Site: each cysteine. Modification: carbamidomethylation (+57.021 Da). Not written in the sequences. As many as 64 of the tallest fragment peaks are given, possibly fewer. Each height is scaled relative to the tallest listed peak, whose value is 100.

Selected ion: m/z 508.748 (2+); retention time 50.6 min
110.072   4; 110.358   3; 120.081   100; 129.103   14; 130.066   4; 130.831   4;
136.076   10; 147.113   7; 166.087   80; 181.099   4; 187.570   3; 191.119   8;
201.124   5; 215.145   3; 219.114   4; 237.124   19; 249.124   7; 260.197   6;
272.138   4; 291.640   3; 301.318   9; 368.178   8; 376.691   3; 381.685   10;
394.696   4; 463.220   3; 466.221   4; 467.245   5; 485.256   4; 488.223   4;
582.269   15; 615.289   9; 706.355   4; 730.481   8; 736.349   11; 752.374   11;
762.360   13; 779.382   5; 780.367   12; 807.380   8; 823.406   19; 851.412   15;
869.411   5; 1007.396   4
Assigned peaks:
166.087	y1
237.124	y2
706.355	y6
869.411	y7
467.245	b3
582.269	b4
291.640	b4 2+
780.367	b6
851.412	b7
219.114	y2-H2O
762.360	b6-H2O
381.685	b6-H2O 2+
752.374	a6
272.138	int(RD)
120.081	imm F
136.076	imm Y
Proposed peptides:
1. FYRDPTAF (high)
Molecular formula: C49H65N11O13 | Backbone bonds with an ion: 6 of 7 | Source protein: Hyaluronan and proteoglycan link protein 1 (HAPLN1, P10915) | Organism: Homo sapiens | Cleavage: one end was not made by the enzyme | Stretches of unproven order: P5-T6

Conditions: The sample is from Homo sapiens. An ex vivo human osteochondral explant model of post-traumatic osteoarthritis was used to study how injury plus inflammatory cytokines, with or without dexamethasone, affect cartilage and bone catabolism, and to find biomarkers of disease and drug response. Explants from several donors were left untreated, given dexamethasone, injured and exposed to TNF-alpha/IL-6/sIL-6R, or injured plus cytokines plus dexamethasone for 21 days. Pooled culture medium and cartilage tissue were analysed by label-free proteomics. Recorded for this sample: material: articular cartilage; clinical group: normal (Collins grade 0-1); treatment: no treatment; time: 21 days culture; medium: low-glucose phenol red-free DMEM. Digestion protease: trypsin. For these measurements the instrument was Q Exactive HF-X and fragmentation was done by HCD.